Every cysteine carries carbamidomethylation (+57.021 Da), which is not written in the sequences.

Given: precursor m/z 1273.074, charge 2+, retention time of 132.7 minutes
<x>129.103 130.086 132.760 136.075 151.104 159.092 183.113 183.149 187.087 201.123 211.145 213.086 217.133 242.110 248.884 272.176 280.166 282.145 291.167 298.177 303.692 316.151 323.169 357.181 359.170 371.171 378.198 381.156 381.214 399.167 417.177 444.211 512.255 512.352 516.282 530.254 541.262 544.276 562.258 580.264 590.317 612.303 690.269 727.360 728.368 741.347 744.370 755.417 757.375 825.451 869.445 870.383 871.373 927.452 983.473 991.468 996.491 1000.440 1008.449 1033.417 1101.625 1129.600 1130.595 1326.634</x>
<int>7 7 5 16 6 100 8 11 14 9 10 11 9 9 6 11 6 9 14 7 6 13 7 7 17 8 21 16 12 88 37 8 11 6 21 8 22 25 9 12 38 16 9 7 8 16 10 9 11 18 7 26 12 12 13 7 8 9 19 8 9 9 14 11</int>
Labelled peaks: 291.167: y3, 378.198: y4, 541.262: y5, 612.303: y6, 741.347: y7, 870.383: y8, 983.473: y9, 1326.634: y12, 1008.449: y18²⁺, 417.177: b3, 530.254: b4, 129.103: y1-H2O, 130.086: y1-NH3, 213.086: b2-H2O, 399.167: b3-H2O, 512.255: b4-H2O, 183.149: internal IP-CO, 211.145: internal IP, 359.170: internal PFN, 690.269: internal PFNSED, 136.075: Y immonium, 159.092: W immonium
Peptide call: ETWIPFNSEDSQQLEEAYSSGK - 90%
Molecular formula: C111H161N27O42
Theoretical neutral mass: 2544.1292 Da
Intensity explained: 52%
Protein match: Triacylglycerol hydrolase DDHD2 (DDHD2, O94830)
Protein positions: 54-75
Precursor neutral mass: 2544.133 Da
Order taken from the database: E1-W3, P5-D10, S11-Q13, S20-K22

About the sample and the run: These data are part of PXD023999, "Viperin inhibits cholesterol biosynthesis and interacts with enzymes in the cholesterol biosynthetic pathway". The sample material stems from Homo sapiens. The sample: strain: HEK293T; material: cells; genotype: 3x-FLAG-viperin overexpression; treatment: anti-FLAG pull-down; extract: anti-FLAG immunoprecipitation. The digestion used trypsin. Recorded with HCD fragmentation (instrument: Orbitrap Fusion).